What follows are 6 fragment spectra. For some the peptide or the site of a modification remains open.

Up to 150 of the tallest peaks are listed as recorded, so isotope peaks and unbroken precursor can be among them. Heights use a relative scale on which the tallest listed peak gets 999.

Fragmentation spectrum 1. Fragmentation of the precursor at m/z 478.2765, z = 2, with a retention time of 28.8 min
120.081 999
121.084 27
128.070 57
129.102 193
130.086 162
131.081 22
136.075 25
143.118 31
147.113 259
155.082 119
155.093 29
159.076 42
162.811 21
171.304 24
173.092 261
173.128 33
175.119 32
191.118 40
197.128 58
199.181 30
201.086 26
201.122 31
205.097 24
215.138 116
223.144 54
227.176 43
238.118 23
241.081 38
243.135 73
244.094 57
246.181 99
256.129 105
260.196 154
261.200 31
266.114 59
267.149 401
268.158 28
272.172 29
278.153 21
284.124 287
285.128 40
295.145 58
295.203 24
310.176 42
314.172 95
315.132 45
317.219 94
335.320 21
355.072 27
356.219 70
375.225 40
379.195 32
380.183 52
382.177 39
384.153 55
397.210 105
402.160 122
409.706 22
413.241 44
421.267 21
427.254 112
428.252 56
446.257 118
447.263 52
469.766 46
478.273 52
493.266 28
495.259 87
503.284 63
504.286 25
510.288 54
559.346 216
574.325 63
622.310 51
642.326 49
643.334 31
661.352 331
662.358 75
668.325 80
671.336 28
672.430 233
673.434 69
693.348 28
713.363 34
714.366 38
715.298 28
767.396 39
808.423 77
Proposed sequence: (+26)-EQIIEAVK (0.80)
Measured neutral mass: 954.538 Da
Annotation: b2 at 284.124 | y1 at 147.113 | y6 at 672.430 | y5 at 559.346 | y1-18 at 129.102 | y1-17 at 130.086 | y4 at 446.257 | IIEA internal at 427.254 | a2 at 256.129 | b3 at 397.210 | y2 at 246.181 | IEA internal at 314.172 | y3 at 317.219 | IIE internal at 356.219 | y6 isotope at 673.434 | b2-18 at 266.114 | a1 at 128.070 | y4-18 at 428.252 | b4 at 510.288 | y4 isotope at 447.263 | b3-17 at 380.183 | precursor^2 at 478.273 | b5-17 at 622.310 | precursor-17^2 at 469.766 | IEAV internal at 413.241 | b2 isotope at 285.128 | b3-18 at 379.195 | b6-17 at 693.348 | b4-17 at 493.266

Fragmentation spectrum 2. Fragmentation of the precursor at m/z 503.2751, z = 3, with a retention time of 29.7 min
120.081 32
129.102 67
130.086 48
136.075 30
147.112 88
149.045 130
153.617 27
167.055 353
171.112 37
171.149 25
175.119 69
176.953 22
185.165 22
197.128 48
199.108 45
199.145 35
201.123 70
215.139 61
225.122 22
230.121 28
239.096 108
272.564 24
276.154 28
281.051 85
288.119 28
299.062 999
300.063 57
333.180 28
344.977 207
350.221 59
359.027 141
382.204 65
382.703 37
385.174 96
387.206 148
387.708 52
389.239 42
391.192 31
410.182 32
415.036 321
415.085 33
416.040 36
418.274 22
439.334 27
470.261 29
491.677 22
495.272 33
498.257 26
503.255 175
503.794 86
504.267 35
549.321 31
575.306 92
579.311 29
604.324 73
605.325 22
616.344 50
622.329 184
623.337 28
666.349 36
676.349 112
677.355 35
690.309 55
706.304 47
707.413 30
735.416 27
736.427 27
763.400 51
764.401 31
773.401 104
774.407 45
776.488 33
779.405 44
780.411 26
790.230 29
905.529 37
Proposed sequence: VLHGGTGIPTADIEK (0.99)
Measured neutral mass: 1506.803 Da
Annotation: b7 at 622.329 | y7^2 at 387.206 | y6 at 676.349 | y7 at 773.401 | PTAD internal at 385.174 | y5 at 575.306 | y1 at 147.112 | b7-18 at 604.324 | y1-18 at 129.102 | b3 at 350.221 | y7^2 isotope at 387.708 | y1-17 at 130.086 | y7 isotope at 774.407 | y3 at 389.239 | y6 isotope at 677.355 | b7 isotope at 623.337 | y2 at 276.154 | TAD internal at 288.119 | b8 at 735.416 | PTADI internal at 498.257 | b7-18 isotope at 605.325 | a2 at 185.165

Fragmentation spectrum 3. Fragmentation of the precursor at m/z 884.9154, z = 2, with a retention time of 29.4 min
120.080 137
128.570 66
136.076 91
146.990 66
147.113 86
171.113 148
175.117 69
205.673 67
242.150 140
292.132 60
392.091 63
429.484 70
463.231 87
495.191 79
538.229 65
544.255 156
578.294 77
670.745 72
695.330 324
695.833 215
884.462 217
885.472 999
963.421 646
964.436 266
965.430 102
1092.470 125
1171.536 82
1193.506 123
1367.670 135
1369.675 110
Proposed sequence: IGAYGLTEPGSGSDAGGMK isolated at M+1 (0.90)
Measured neutral mass: 1767.816 Da (M+1 peak)
Annotation: y11 at 963.421 | b2 at 171.113 | b3 at 242.150 | y12 at 1092.470 | y13 at 1193.506 | Imm-Y at 136.076 | y5 at 463.231 | y1 at 147.113 | GAY internal at 292.132

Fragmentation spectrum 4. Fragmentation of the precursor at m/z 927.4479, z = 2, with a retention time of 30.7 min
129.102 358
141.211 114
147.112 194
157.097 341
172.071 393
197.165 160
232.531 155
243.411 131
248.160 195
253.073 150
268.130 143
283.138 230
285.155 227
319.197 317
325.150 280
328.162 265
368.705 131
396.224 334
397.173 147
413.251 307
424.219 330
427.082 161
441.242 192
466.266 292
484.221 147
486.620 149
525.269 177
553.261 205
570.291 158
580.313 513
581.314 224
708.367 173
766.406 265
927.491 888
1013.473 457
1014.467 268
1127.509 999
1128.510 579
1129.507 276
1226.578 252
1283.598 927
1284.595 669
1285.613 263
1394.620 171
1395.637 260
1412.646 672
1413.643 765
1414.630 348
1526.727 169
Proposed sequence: GVGNIEGVNSC(cam)SVNFATK isolated at M+1 (0.99)
Measured neutral mass: 1852.881 Da (M+1 peak)
Annotation: y10 at 1127.509 | y12 at 1283.598 | y13 isotope at 1413.643 | y13 at 1412.646 | y12 isotope at 1284.595 | y10 isotope at 1128.510 | y5 at 580.313 | y9 at 1013.473 | GN internal at 172.071 | a2 at 129.102 | b2 at 157.097 | b5-17 at 424.219 | y3 at 319.197 | a5 at 413.251 | y4 at 466.266 | y10 2nd isotope at 1129.507 | y9 isotope at 1014.467 | y7 at 766.406 | b4 at 328.162 | y13-17 at 1395.637 | y11 at 1226.578 | GNI internal at 285.155 | y5 isotope at 581.314 | b6-17 at 553.261 | y2 at 248.160 | y1 at 147.112 | b5 at 441.242 | b8-18 at 708.367 | y13-18 at 1394.620 | b6 at 570.291

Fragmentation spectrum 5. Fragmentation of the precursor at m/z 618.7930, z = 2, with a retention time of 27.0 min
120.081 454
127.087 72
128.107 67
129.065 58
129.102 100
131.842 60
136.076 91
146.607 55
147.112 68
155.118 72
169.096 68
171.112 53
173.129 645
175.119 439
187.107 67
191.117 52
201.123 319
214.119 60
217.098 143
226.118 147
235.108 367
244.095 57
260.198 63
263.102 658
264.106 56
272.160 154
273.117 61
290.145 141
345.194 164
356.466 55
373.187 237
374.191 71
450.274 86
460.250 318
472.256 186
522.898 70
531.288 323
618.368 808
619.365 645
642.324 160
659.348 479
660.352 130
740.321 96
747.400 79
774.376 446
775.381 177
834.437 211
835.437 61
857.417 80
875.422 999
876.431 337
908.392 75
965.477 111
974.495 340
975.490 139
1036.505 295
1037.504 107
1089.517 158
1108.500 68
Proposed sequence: FDVTDQAGIDR (0.90)
Measured neutral mass: 1235.571 Da
Annotation: y8 at 875.422 | b2 at 263.102 | VT-28 internal at 173.129 | y6 at 659.348 | Imm-F at 120.081 | y7 at 774.376 | y1 at 175.119 | a2 at 235.108 | y9 at 974.495 | y8 isotope at 876.431 | y5 at 531.288 | VT internal at 201.123 | y4 at 460.250 | y7 isotope at 775.381 | y6-17 at 642.324 | y10 at 1089.517 | y2 at 290.145 | y9 isotope at 975.490 | y6 isotope at 660.352 | y8-18 at 857.417 | y2-17 at 273.117 | AG internal at 129.065 | DQ internal at 244.095 | b2 isotope at 264.106 | GI internal at 171.112

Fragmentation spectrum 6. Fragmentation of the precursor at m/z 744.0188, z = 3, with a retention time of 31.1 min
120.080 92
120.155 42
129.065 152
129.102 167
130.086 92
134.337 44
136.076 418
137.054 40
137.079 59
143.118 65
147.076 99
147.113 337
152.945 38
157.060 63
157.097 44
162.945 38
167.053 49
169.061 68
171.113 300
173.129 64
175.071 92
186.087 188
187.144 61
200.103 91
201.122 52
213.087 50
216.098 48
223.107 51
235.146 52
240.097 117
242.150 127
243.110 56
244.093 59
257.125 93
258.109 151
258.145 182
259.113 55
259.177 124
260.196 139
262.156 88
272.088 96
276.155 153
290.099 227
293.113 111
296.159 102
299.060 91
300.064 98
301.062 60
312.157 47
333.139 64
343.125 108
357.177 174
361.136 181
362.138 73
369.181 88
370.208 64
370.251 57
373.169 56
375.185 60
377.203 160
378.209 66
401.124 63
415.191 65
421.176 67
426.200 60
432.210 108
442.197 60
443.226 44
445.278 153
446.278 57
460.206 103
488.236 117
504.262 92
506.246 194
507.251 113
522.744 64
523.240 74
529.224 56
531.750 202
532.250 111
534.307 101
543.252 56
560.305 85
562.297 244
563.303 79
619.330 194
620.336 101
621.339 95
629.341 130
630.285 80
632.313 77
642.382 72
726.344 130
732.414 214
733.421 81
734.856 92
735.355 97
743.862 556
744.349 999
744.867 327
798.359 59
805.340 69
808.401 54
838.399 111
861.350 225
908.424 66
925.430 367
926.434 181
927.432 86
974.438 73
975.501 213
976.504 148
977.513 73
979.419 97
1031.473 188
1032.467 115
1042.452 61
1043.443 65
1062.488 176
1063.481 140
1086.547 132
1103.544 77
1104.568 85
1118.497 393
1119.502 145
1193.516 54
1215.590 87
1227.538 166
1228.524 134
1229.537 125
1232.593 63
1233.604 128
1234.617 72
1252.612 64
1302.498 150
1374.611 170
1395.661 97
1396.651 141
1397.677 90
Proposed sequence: SSDAVSSTVYEQNELIETEK isolated at M+1 (0.99)
Measured neutral mass: 2229.035 Da (M+1 peak)
Annotation: Imm-Y at 136.076 | y1 at 147.113 | b3 at 290.099 | y6 at 732.414 | y8 at 975.501 | y4 at 506.246 | y5 at 619.330 | y2-18 at 258.145 | b4 at 361.136 | NEL internal at 357.177 | y1-18 at 129.102 | y3 at 377.203 | y2 at 276.155 | y8 isotope at 976.504 | y10 isotope at 1233.604 | y4-18 at 488.236 | y4 isotope at 507.251 | b4-18 at 343.125 | a5 at 432.210 | b5 at 460.206 | y5 isotope at 620.336 | a2 at 147.076 | y11 at 1395.661 | b3-18 at 272.088 | y1-17 at 130.086 | b2 at 175.071 | y6 isotope at 733.421 | y8 2nd isotope at 977.513 | b4 isotope at 362.138 | y10 2nd isotope at 1234.617 | y3 isotope at 378.209 | a4 at 333.139 | b2-18 at 157.060 | y10 at 1232.593 | b5-18 at 442.197 | VSST internal at 375.185 | Imm-Y isotope at 137.079 | b6-18 at 529.224 | SDAV internal at 373.169

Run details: Proteins were cut into peptides with trypsin. Precursors were fragmented using HCD; instrument: Q Exactive HF.